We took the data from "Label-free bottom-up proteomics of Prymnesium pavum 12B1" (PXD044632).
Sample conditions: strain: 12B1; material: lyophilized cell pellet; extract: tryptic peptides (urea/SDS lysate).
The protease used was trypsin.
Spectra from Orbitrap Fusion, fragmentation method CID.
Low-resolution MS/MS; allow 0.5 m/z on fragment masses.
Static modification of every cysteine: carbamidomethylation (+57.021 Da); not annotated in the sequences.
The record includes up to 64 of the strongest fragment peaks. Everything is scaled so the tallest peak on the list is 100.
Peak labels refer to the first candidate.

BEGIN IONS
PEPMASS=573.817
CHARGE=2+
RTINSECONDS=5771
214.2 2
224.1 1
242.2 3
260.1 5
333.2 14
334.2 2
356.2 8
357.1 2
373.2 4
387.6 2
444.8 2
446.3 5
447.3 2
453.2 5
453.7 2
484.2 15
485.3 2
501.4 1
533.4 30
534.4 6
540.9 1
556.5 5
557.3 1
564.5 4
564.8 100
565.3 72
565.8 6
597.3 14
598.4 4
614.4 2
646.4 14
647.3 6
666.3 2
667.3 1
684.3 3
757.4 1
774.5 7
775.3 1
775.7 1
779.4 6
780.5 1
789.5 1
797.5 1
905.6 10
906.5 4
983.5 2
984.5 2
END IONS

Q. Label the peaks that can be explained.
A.
| m/z | ion |
|---|---|
| 333.2 | y2 +WK |
| 446.3 | y3 +I |
| 533.4 | y4 +S |
| 646.4 | y5 +L |
| 774.5 | y6 +Q |
| 905.6 | y7 +M |
| 453.2 | y7 2+ |
| 242.2 | b2 +QL |
| 373.2 | b3 +M |
| 614.4 | b5 +QL |
| 224.1 | b2-H2O |
| 356.2 | b3-NH3 |
| 484.2 | b4-NH3 |
| 597.3 | b5-NH3 |
| 684.3 | b6-NH3 |
| 983.5 | b8-NH3 |
| 214.2 | a2 |
| 564.8 | precursor-H2O 2+ |
| 357.1 | b3-NH3 isotope |
| 447.3 | y3 isotope |
| 485.3 | b4-NH3 isotope |
| 534.4 | y4 isotope |
| 598.4 | b5-NH3 isotope |
| 647.3 | y5 isotope |
| 775.3 | y6 isotope |
| 906.5 | y7 isotope |

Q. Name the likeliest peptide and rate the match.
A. QLMQLSIWK (confident)

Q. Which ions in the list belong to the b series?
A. b2, b3 and b5.

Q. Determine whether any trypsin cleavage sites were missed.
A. Zero.

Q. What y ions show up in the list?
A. y2, y3, y4, y5, y6 and y7.